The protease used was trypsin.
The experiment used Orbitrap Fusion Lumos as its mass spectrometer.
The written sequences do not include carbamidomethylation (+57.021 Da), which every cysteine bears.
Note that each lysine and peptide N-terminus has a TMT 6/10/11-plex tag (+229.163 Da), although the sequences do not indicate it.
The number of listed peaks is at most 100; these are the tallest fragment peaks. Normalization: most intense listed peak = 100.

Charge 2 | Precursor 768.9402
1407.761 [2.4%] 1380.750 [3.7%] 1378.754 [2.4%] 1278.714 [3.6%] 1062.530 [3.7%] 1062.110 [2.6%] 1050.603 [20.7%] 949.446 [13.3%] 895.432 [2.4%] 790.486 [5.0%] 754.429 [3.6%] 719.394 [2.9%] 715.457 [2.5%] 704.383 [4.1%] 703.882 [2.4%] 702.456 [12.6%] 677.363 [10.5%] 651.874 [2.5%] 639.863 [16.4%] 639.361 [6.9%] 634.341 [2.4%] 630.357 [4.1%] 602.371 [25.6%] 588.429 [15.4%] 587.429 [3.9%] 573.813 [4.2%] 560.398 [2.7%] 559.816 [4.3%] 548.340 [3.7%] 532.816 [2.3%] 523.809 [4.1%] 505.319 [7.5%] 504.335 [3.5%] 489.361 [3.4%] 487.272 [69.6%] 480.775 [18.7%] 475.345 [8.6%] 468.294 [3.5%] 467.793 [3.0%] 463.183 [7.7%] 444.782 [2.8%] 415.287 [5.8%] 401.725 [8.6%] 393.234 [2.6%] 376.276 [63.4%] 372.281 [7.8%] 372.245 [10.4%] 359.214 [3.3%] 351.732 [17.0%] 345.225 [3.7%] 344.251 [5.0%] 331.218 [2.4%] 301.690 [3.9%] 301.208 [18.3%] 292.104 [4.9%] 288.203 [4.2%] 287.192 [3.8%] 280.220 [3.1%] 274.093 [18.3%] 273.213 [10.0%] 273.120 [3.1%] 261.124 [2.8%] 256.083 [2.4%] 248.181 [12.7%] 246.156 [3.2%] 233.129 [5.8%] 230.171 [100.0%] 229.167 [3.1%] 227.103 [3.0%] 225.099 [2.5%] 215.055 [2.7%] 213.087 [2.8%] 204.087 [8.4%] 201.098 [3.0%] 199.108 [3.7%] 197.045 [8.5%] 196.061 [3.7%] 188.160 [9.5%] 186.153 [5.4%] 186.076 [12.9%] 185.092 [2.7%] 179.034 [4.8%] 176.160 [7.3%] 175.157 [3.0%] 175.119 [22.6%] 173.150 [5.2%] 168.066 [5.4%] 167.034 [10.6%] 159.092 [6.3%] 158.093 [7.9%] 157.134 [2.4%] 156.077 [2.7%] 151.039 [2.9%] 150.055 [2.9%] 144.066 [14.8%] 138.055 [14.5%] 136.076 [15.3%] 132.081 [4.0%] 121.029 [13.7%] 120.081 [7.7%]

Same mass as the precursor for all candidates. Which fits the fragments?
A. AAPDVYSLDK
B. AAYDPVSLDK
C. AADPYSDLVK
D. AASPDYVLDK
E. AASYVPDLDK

C = AADPYSDLVK.

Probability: 99%
Fragment ions:
whole tag 230.171
b3+ 487.272
y1+ 376.276
y7+ 1050.603
b1+ 301.208
y3+ 588.429
Imm-Y 136.076
b7+ 949.446
b2+ 372.245
a1+ 273.213
y2+ 475.345
int. DPYS 463.183
y5+ 790.486
a2+ 344.251
b8+ 1062.530